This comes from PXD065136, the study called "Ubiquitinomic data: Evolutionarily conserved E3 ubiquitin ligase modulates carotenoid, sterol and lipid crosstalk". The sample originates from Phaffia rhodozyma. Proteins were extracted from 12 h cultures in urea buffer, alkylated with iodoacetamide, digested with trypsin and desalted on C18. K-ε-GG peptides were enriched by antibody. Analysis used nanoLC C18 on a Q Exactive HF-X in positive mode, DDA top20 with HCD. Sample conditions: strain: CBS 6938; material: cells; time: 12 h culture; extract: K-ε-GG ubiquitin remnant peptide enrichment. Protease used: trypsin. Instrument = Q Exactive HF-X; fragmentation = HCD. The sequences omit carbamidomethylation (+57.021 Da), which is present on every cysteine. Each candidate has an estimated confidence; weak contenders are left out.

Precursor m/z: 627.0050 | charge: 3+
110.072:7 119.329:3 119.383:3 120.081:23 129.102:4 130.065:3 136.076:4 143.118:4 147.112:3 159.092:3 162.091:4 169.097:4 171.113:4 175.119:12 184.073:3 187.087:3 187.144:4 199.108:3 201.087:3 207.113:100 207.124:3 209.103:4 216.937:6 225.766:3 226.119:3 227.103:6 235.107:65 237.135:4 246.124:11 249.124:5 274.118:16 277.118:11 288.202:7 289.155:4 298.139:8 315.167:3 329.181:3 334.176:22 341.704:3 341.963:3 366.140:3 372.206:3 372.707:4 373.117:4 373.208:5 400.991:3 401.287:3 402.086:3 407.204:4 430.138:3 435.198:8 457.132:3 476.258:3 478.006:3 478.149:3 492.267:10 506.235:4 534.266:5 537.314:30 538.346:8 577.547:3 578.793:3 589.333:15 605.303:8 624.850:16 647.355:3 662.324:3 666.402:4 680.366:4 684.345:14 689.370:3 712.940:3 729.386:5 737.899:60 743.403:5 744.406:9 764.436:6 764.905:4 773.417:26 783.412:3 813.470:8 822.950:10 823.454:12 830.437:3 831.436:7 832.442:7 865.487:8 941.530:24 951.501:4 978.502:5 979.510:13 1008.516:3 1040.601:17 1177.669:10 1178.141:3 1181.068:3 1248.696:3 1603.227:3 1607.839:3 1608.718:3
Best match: SFVAPEAHVQFQHILR (99%)
Elemental formula: C87H131N25O22; Calculated mass: 1877.9901 Da; Bonds covered: 14 of 15; Species: Phaffia rhodozyma; Peptide ends: one end was not made by the enzyme; Stretches of unproven order: S1-F2
Assignments: 110.072 = immonium H; 120.081 = immonium F; 143.118 = int VA-CO; 169.097 = int AP; 171.113 = int VA; 175.119 = y1; 199.108 = int PE-CO; 201.087 = int EA; 207.113 = a2; 209.103 = int AH; 227.103 = int PE; 235.107 = b2; 237.135 = int HV; 288.202 = y2; 298.139 = int APE; 334.176 = b3; 401.287 = y3; 435.198 = int PEAH; 534.266 = int PEAHV; 538.346 = y4; 589.333 = y9(2+); 624.850 = y10(2+); 662.324 = b12-H2O(2+); 666.402 = y5; 680.366 = y11-H2O(2+); 689.370 = y11(2+); 729.386 = y12-NH3(2+); 737.899 = y12(2+); 764.905 = y13-NH3(2+); 773.417 = y13(2+); 813.470 = y6; 822.950 = y14(2+); 823.454 = y14(2+) M+1; 941.530 = y7; 1040.601 = y8; 1248.696 = y10